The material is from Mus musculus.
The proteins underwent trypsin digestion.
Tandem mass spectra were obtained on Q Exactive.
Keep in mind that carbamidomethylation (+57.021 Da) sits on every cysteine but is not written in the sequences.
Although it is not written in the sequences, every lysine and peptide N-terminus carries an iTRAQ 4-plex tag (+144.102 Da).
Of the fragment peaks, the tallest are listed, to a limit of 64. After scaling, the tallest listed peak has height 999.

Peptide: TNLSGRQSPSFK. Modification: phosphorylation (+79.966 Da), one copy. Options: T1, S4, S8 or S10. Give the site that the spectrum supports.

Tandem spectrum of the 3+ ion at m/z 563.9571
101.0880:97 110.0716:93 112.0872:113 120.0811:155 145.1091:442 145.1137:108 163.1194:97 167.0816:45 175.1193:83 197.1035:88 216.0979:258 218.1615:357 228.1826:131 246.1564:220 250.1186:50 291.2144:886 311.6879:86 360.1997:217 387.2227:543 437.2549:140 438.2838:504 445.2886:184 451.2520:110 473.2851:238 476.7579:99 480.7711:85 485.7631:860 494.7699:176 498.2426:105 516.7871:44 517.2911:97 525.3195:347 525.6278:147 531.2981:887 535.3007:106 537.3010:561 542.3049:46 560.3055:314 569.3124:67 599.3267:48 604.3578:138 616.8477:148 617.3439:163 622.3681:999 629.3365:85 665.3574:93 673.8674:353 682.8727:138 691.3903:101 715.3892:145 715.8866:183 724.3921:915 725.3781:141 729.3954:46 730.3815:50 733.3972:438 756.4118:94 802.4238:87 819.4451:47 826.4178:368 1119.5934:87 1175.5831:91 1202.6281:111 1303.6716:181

S8 carries the modification: TNLSGRQS(+79.97)PSFK. The ions y4++ at 311.6879, y3 at 525.3195 and y4 at 622.3681 fit S8 and not S10. With the modification on S8 there is a fit to b6++ at 387.2227, b7++ at 451.2520 and b5 at 617.3439; with it on S4 there is not. b1 at 246.1564, b6++ at 387.2227 and b3 at 473.2851 can be matched with the modification on S8, but not with it on T1.

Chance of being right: 99%
Annotated peaks: imm. R-NH3 112.0872, imm. F 120.0811, cleaved tag 145.1091, a1 218.1615, b1 246.1564, y1 291.2144, y4++ 311.6879, b2 360.1997, b6++ 387.2227, y2 438.2838, a3 445.2886, b7++ 451.2520, b3 473.2851, b8-H3PO4++ 485.7631, y8-H3PO4++ 516.7871, y3 525.3195, prec-H3PO4+++ 531.2981, b4-H2O 542.3049, b5-H2O 599.3267, y4-H2O 604.3578, y10-H3PO4++ 616.8477, b5 617.3439, y4 622.3681, y11-H3PO4++ 673.8674, y5-H3PO4 691.3903, b6-NH3 756.4118, y6-H3PO4 819.4451, y9-H3PO4 1119.5934